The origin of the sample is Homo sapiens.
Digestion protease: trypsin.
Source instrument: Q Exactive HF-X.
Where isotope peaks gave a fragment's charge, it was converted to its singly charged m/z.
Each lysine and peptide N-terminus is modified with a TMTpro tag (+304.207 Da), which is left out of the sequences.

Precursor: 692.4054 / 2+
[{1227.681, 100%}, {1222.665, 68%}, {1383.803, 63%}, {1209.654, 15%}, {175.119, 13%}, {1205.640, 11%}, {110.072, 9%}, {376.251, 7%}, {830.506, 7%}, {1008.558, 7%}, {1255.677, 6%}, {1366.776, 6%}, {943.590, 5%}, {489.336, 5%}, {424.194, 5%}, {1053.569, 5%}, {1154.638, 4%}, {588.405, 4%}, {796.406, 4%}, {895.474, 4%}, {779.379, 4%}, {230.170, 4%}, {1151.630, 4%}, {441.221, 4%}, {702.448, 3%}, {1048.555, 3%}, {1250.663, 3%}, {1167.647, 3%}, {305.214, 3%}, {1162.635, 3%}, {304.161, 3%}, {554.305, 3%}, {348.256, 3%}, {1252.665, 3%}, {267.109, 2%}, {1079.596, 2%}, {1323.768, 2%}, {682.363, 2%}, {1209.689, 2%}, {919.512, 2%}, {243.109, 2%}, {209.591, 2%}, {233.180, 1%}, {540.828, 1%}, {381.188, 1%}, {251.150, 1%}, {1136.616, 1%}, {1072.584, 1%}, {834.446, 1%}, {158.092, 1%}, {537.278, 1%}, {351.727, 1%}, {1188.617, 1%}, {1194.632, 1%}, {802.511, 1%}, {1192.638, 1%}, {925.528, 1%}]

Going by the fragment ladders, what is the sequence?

The 2+ precursor at m/z 692.4054 corresponds to a neutral mass of 1382.796 Da.

y fragments, read from the C-terminus, starting with one water and one proton (19.018):
y1 175.119: +156.101 = R
y2 304.161: +129.042 = E
y3 441.221: +137.060 = H
y4 554.305: +113.084 = L/I
y5 682.363: +128.058 = Q
y6 796.406: +114.043 = N
y7 895.474: +99.068 = V
y8 1008.558: +113.084 = L/I
Last y -> MH+ (whole peptide): 375.25 = A with the terminal +304.21

Starting from a proton (1.007), the b series reads from the N-terminus:
b1 376.251: +375.244 = A with the terminal +304.21
b2 489.336: +113.085 = L/I
b3 588.405: +99.069 = V
b4 702.448: +114.043 = N
b5 830.506: +128.058 = Q
b6 943.590: +113.084 = L/I
b8 1209.689: +266.099 = perhaps E + H (order unknown)
Gap from the last b ion to MH+ - H2O: 156.10 = R

So the match is ALVNQLHER, and its mass works out to 1382.795 Da. Caveat: nothing in these steps tells L from I.

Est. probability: 99%
Peak annotations: 110.072 (Imm-H); 158.092 (y1-NH3); 175.119 (y1); 304.161 (y2); 305.214 (tag ion); 348.256 (a1); 376.251 (b1); 424.194 (y3-NH3); 441.221 (y3); 489.336 (b2); 537.278 (y4-NH3); 540.828 (b7²⁺); 554.305 (y4); 588.405 (b3); 682.363 (y5); 702.448 (b4); 779.379 (y6-NH3); 796.406 (y6); 802.511 (a5); 830.506 (b5); 895.474 (y7); 943.590 (b6); 1008.558 (y8); 1209.689 (b8); 1383.803 (parent)